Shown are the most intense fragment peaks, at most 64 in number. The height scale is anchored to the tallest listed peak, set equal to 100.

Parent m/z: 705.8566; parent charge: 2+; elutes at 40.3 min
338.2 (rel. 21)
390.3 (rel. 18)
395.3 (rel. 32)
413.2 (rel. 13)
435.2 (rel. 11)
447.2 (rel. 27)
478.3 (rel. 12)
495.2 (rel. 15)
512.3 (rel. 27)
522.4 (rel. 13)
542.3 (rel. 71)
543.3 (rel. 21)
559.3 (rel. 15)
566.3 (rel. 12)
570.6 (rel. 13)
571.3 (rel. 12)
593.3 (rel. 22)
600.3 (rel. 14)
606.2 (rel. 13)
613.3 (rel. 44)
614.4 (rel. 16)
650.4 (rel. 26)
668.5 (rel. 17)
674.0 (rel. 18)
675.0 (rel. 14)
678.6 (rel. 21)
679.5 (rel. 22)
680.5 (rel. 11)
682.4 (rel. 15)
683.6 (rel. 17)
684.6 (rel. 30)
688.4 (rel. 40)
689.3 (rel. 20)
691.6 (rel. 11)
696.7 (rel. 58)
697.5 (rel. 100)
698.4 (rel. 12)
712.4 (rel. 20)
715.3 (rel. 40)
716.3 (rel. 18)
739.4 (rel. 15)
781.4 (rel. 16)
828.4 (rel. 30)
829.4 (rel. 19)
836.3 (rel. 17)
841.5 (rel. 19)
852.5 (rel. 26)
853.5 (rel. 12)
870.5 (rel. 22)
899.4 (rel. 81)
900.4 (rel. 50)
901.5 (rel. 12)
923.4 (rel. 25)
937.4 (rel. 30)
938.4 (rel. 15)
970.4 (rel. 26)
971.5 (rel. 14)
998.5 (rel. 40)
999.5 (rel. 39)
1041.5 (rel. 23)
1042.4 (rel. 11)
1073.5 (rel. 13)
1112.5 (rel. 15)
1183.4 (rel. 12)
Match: LNNAVALDFDYR
Conf.: 99%
Modifications: none
Theoretical neutral mass: 1409.6939 Da
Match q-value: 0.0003
Specificity: one end was not made by the enzyme
Order not fixed by the main ion series: L1-N2, N3-A4, F9-D10, Y11-R12
Fragment assignments: y2 at 338.2, y4 at 600.3, y5 at 715.3, y6 at 828.4, y7 at 899.4, y8 at 998.5, y10 at 1183.4, b4 at 413.2, b5 at 512.3, b10 at 1073.5, y3-18 at 435.2, b4-18 at 395.3, b5-17 at 495.2, b6-17 at 566.3, b7-17 at 679.5, a7 at 668.5, parent-18^2 at 696.7, b7-17 iso1 at 680.5, y5 iso1 at 716.3, y6 iso1 at 829.4, y7 iso1 at 900.4

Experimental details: Data were collected with CID fragmentation on Orbitrap Fusion ETD. Low-resolution MS/MS; allow 0.5 m/z on fragment masses. Origin: chemical peptide synthesis.